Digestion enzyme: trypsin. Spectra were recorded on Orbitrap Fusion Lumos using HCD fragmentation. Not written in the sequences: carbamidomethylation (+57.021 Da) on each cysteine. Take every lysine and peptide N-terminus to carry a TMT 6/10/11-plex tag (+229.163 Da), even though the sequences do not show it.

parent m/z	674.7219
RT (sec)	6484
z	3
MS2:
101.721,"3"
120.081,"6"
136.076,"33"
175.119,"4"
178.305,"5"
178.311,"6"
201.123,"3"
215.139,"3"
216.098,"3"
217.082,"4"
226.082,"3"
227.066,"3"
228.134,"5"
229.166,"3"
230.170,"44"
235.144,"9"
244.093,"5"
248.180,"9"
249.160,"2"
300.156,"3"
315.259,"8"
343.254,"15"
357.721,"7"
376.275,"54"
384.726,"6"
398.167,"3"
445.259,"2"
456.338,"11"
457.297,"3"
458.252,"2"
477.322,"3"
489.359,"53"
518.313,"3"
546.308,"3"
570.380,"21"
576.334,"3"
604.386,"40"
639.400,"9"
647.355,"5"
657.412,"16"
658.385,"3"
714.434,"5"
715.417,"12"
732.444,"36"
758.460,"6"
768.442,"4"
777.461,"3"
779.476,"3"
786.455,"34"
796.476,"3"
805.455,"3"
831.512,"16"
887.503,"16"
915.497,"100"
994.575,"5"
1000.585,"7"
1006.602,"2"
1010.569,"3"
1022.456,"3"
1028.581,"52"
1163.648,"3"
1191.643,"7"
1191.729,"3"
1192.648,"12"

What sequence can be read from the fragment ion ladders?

Taking the precursor at m/z 674.7219 with its charge of 3+, we get a neutral mass of 2021.144 Da.

y series from the C-terminal end, starting value H2O + H+ (19.018):
y1 376.275: +357.257 = K(+229.16)
y2 489.359: +113.084 = L/I
y3 604.386: +115.027 = D
y4 732.444: +128.058 = Q
y5 831.512: +99.068 = V
y6 994.575: +163.063 = Y
Step from the last y ion to MH+: 1027.58 = a gap (residues unknown)

With a proton (1.007) as the starting point, the b ladder from the N-terminus reads:
b1 343.254: +342.247 = L/I with the terminal +229.16
b2 456.338: +113.084 = L/I
b3 570.380: +114.042 = N
b4 657.412: +87.032 = S
b5 786.455: +129.043 = E
b6 915.497: +129.042 = E
b7 1028.581: +113.084 = L/I
b8 1191.643: +163.062 = Y

Result: ILNSEELYVQDLK, 2021.145 Da (calculated). Telling L from I takes more than these masses.

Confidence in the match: confident, 99%
Interpreted peaks:
376.28: y1 +K
489.36: y2 +L
604.39: y3 +D
732.44: y4 +Q
831.51: y5 +V
994.58: y6 +Y
343.25: b1 +I
456.34: b2 +L
570.38: b3 +N
657.41: b4 +S
786.46: b5 +E
915.50: b6 +E
1028.58: b7 +L
1191.64: b8 +Y
714.43: y4-H2O
715.42: y4-NH3
357.72: y4-H2O(2+)
639.40: b4-H2O
768.44: b5-H2O
1010.57: b7-H2O
315.26: a1
758.46: a5
887.50: a6
1000.59: a7
1163.65: a8
216.10: internal-QD-CO
217.08: internal-SE
228.13: internal-LN
244.09: internal-QD
136.08: imm. Y
230.17: tag ion